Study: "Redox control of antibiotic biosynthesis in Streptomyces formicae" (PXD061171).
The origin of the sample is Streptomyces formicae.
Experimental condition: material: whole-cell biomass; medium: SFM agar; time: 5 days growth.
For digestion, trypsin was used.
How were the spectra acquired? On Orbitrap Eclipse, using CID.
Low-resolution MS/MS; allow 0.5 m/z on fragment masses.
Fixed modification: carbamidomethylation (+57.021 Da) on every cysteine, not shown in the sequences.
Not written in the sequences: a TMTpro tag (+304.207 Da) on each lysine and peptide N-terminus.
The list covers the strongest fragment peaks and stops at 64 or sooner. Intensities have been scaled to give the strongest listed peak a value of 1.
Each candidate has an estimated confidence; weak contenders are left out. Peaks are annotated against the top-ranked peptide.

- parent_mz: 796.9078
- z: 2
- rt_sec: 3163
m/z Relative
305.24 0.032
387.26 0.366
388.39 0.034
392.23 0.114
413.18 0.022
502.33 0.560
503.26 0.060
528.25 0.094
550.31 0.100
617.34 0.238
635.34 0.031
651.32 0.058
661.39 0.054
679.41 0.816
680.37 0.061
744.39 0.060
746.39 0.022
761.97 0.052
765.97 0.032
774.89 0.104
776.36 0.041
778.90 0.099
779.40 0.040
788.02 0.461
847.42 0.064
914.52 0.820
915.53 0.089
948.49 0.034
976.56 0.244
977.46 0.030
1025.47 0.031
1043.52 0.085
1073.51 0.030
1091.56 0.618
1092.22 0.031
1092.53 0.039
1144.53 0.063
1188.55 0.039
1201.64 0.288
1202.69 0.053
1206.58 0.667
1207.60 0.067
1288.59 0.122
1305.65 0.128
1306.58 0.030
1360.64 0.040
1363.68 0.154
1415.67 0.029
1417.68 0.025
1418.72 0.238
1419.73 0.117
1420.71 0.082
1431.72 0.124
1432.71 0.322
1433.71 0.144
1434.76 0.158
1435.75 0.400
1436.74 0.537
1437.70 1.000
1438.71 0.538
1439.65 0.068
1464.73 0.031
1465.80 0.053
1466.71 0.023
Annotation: {"y3": 387.26, "y4": 502.33, "y5": 617.34, "y6": 746.39, "y8": 914.52, "y9": 1043.52, "y10": 1144.53, "y11": 1201.64, "b1": 392.23, "b3": 550.31, "b4": 679.41, "b5": 776.36, "b6": 847.42, "b7": 976.56, "b8": 1091.56, "b9": 1206.58, "b10": 1305.65, "b11": 1418.72, "y9-H2O": 1025.47, "b4-H2O": 661.39, "b8-H2O": 1073.51, "b9-H2O": 1188.55, "b10-NH3": 1288.59, "a4": 651.32, "a7": 948.49, "prec-H2O²⁺": 788.02, "y3 isotope": 388.39, "y4 isotope": 503.26, "b4 isotope": 680.37, "y8 isotope": 915.53, "b7 isotope": 977.46, "y11 isotope": 1202.69, "b9 isotope": 1207.60, "b10 isotope": 1306.58, "b11 isotope": 1419.73}
Assignment: SGTEPAEDDVLR
Match confidence: 99%
Calculated monoisotopic mass: 1591.8014 Da
Explained intensity: 61%
Cleavages seen: 11 of 11
Source protein: AAA+ ATPase domain-containing protein (KY5_6468c, A0A291QJ01)
Location: 593-604